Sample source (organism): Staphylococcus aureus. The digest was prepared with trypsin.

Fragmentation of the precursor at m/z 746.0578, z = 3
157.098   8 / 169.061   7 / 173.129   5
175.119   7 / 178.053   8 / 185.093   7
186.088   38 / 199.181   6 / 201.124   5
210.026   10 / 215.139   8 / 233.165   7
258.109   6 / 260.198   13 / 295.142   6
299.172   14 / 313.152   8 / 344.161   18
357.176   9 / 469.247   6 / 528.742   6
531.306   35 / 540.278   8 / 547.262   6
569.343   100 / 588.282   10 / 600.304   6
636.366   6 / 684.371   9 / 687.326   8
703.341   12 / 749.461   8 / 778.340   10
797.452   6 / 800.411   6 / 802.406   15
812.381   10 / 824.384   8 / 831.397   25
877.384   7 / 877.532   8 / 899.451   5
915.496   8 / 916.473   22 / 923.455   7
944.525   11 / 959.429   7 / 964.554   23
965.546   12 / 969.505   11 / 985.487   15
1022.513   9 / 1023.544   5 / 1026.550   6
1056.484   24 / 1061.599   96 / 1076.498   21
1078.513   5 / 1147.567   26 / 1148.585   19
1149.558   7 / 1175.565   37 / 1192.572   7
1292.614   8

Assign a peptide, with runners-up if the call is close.
1. ANIAQRFDC[Carbamidomethyl]VPSQLNYVIK - 0.99

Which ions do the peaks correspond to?
b2-NH3+ 169.061
b2+ 186.088
y2+ 260.198
PSQ-H2O internal 295.142
b3+ 299.172
PSQ internal 313.152
y9++ 531.306
PSQLN internal 540.278
QRFD internal 547.262
b10++ 588.282
y5+ 636.366
PSQLNY internal 703.341
y6+ 749.461
b8-NH3+ 899.451
b8+ 916.473
y8+ 964.554
y16++ 969.505
y9+ 1061.599
b9+ 1076.498
a10+ 1147.567
b10+ 1175.565

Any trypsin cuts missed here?
n = 1; after R6.

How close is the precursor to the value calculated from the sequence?
Theory gives m/z 746.0563; the error is then +2.0 ppm.

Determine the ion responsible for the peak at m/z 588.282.
The annotation at m/z 588.282 is b10++, which stands for the first 10 residues (ANIAQRFDCV), charge 2+.